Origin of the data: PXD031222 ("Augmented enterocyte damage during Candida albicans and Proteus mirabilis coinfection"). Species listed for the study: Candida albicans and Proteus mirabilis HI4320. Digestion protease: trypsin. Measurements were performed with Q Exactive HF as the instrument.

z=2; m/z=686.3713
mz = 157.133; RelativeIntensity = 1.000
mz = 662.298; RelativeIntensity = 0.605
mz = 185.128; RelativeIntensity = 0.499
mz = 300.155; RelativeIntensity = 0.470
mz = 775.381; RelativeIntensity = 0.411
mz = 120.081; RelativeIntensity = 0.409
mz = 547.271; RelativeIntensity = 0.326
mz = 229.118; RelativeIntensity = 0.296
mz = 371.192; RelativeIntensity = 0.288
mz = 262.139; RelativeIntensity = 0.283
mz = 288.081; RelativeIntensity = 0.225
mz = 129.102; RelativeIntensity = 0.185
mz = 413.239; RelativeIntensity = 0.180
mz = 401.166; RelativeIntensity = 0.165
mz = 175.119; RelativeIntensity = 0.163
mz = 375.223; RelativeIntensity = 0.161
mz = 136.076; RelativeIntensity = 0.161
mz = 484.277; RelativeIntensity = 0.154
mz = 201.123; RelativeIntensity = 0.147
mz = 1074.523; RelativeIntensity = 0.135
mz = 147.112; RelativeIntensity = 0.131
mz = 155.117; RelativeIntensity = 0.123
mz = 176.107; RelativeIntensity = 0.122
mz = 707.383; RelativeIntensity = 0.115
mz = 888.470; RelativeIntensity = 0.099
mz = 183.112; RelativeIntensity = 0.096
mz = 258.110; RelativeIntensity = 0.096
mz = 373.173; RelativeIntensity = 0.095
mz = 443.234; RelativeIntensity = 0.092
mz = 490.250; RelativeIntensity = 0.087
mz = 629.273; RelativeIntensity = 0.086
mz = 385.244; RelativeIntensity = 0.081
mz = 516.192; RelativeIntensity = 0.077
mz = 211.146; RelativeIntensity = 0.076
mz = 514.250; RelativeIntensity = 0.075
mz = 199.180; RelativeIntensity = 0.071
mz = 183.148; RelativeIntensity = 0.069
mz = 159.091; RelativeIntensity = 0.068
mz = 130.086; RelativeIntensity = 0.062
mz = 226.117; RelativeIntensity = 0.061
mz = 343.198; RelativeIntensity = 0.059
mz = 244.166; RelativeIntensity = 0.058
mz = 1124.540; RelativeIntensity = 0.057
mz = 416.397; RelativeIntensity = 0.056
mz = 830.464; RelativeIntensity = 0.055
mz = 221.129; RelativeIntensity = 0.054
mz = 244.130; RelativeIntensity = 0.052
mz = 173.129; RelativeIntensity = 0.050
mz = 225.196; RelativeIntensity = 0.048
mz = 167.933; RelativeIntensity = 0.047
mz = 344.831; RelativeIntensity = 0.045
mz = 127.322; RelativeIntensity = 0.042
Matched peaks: y1-18 (129.102); y1-17 (130.086); y1 (147.112); a2 (157.133); b2 (185.128); ID-28 internal (201.123); ID internal (229.118); y2-18 (244.130); y2 (262.139); N[Deamidated]GD internal (288.081); IDA internal (300.155); y3 (375.223); a4 (385.244); LN[Deamidated]GD internal (401.166); b4 (413.239); b5 (484.277); y4 (490.250); y5 (547.271); y6 (662.298); y7 (775.381); y8 (888.470); y10 (1074.523)
Match: AIIDAILN[Deamidated]GDIDK, almost certain
Chemical formula: C60H102N14O22
Calculated mass: 1370.7293 Da
Precursor mass error: -0.9 ppm
Explained intensity: 66%
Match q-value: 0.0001
Source protein: Phosphoenolpyruvate carboxykinase (ATP) (pckA, B4F025)
Position in protein: 456-468
Organism: Proteus mirabilis
Precursor neutral mass: 1370.728 Da
Order not fixed by the main ion series: A1-I2